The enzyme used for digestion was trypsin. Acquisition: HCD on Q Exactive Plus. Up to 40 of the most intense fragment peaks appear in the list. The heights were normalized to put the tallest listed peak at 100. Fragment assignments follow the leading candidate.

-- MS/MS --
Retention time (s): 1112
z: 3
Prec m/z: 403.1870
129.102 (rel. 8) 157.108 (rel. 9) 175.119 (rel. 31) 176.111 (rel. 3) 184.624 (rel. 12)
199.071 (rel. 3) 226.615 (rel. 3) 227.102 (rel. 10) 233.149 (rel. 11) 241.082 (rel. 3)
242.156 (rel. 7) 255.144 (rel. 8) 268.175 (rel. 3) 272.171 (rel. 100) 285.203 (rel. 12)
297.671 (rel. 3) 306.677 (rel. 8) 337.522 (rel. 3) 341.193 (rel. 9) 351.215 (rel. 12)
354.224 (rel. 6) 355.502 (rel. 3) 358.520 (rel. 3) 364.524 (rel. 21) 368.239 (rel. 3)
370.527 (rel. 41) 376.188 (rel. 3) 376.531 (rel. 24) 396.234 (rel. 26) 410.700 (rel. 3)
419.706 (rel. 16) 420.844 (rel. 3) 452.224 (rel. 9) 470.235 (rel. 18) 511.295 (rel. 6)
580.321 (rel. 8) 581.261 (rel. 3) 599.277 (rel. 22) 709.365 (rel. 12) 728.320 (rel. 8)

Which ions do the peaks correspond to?
* 175.12 = y1 +R
* 272.17 = y2 +P
* 285.20 = b2 +RK
* 511.30 = b4 +PE
* 157.11 = y1-H2O
* 255.14 = y2-NH3
* 341.19 = y3-H3PO4
* 470.24 = y4-H3PO4
* 599.28 = y5-H3PO4
* 728.32 = y6-H3PO4
* 268.18 = b2-NH3
* 376.19 = b6-H2O(2+)
* 419.71 = b7-H3PO4(2+)
* 370.53 = precursor-H3PO4(3+)
* 227.10 = internal PE

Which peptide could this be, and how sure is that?
RKPEEES(ph)PR
Estimated confidence: near certain

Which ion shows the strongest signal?
The peak at m/z 272.171 is y2: the last 2 residues (PR), charge 1+.

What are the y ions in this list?
y1 and y2.